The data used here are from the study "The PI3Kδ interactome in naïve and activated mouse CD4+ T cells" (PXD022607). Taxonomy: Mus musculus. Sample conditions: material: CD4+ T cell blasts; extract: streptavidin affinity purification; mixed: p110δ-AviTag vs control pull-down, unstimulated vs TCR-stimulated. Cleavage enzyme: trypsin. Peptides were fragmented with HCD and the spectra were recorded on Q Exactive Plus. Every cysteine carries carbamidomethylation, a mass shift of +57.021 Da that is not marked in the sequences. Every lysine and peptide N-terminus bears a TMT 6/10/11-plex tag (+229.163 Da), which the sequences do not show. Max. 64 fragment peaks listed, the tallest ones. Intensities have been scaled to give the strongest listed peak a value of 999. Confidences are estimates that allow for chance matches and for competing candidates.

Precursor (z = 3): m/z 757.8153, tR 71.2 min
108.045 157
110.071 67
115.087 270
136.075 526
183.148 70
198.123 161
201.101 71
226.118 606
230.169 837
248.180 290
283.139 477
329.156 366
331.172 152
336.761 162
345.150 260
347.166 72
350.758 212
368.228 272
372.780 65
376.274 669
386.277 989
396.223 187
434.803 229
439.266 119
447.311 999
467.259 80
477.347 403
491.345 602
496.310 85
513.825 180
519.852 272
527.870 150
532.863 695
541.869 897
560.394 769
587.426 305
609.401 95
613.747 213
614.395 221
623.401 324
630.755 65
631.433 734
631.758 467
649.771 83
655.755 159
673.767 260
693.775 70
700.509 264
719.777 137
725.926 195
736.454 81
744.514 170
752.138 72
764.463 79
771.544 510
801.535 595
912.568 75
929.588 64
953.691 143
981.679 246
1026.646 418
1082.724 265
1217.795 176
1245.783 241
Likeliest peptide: KLAPITYPQGLALAK
Confidence in the match: 99%
Molecular formula: C99[13C]12H186N21[15N]3O25 | Theoretical neutral mass: 2270.4335 Da | Error: -4.1 ppm | Backbone bonds with an ion: 14 of 14 | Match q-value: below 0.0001 | Protein's organism: Mus musculus | Neutral mass: 2270.424 Da | Residues the ladder does not order: none
Explained peaks:
108.045 157 "?"
110.071 67 "?"
115.087 270 "?"
136.075 526 "imm Y"
183.148 70 "?"
198.123 161 "internal PQ-CO"
201.101 71 "?"
226.118 606 "internal PQ"
230.169 837 "whole tag"
248.180 290 "?"
283.139 477 "internal PQG"
329.156 366 "?"
331.172 152 "?"
336.761 162 "?"
345.150 260 "?"
347.166 72 "?"
350.758 212 "b2++"
368.228 272 "?"
372.780 65 "?"
376.274 669 "y1"
386.277 989 "b3++"
396.223 187 "internal PQGL"
434.803 229 "b4++"
439.266 119 "?"
447.311 999 "y2"
467.259 80 "internal PQGLA"
477.347 403 "?"
491.345 602 "b5++"
496.310 85 "?"
513.825 180 "y8++"
519.852 272 "?"
527.870 150 "?"
532.863 695 "b6-H2O++"
541.869 897 "b6++"
560.394 769 "y3"
587.426 305 "b1"
609.401 95 "?"
613.747 213 "?"
614.395 221 "b7-H2O++"
623.401 324 "b7++"
630.755 65 "?"
631.433 734 "y4"
631.758 467 "?"
649.771 83 "?"
655.755 159 "?"
673.767 260 "?"
693.775 70 "?"
700.509 264 "b2"
719.777 137 "?"
725.926 195 "?"
736.454 81 "?"
744.514 170 "y5"
752.138 72 "prec-NH3+++"
764.463 79 "b10++"
771.544 510 "b3"
801.535 595 "y6"
912.568 75 "y7-NH3"
929.588 64 "y7"
953.691 143 "a5"
981.679 246 "b5"
1026.646 418 "y8"
1082.724 265 "b6"
1217.795 176 "a7"
1245.783 241 "b7"